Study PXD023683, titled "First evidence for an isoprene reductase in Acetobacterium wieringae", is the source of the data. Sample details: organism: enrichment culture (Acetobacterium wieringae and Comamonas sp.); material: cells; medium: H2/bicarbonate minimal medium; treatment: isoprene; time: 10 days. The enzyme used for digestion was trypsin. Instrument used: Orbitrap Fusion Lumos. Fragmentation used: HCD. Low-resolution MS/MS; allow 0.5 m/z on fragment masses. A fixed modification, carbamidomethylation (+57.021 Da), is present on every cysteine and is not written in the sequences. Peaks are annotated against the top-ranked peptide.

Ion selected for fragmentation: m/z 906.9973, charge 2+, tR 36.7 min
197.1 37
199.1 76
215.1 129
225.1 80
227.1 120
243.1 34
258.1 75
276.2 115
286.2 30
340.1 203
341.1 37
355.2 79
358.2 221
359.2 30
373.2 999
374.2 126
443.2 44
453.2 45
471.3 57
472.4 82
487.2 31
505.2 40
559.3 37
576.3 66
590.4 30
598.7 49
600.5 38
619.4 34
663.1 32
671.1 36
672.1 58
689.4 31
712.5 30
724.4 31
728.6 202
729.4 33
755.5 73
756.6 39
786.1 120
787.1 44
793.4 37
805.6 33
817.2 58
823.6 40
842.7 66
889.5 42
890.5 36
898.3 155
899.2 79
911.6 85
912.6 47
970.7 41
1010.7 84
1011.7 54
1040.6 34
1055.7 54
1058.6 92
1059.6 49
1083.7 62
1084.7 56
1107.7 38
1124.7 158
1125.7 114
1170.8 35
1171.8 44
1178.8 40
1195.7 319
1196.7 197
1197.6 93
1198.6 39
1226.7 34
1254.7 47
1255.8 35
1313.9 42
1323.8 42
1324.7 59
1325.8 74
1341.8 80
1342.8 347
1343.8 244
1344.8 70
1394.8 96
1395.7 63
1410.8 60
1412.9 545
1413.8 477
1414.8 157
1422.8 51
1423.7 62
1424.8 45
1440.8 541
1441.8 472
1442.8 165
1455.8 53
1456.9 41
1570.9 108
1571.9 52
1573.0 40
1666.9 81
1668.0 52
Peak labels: 276.2 y2+; 373.2 y3+; 472.4 y4+; 559.3 y5+; 755.5 y7+; 911.6 y8+; 1010.7 y9+; 1124.7 y10+; 1195.7 y11+; 1342.8 y12+; 1455.8 y13+; 728.6 y13++; 1570.9 y14+; 786.1 y14++; 243.1 b2+; 358.2 b3+; 471.3 b4+; 689.4 b6+; 1058.6 b9+; 1254.7 b11+; 1341.8 b12+; 1440.8 b13+; 1666.9 b15+; 258.1 y2-H2O+; 355.2 y3-H2O+; 1107.7 y10-NH3+; 1178.8 y11-NH3+; 1325.8 y12-NH3+; 225.1 b2-H2O+; 340.1 b3-H2O+; 600.5 b5-H2O+; 1040.6 b9-H2O+; 1323.8 b12-H2O+; 1422.8 b13-H2O+; 1423.7 b13-NH3+; 215.1 a2+; 443.2 a4+; 590.4 a5+; 1226.7 a11+; 1412.9 a13+; 898.3 precursor-H2O++; 359.2 b3+ iso1; 374.2 y3+ iso1; 756.6 y7+ iso1; 912.6 y8+ iso1; 1011.7 y9+ iso1; 1059.6 b9+ iso1; 1125.7 y10+ iso1; 1196.7 y11+ iso1; 1255.8 b11+ iso1; 1343.8 y12+ iso1; 1424.8 b13-NH3+ iso1; 1441.8 b13+ iso1; 1456.9 y13+ iso1; 1571.9 y14+ iso1; 1668.0 b15+ iso1
Best hit: ELDLFANVRPVSVPEK (very high, 99%)
Mods: none
Precursor mass error: +1.0 ppm
Matched intensity: 72%
Bond coverage: 13 of 15
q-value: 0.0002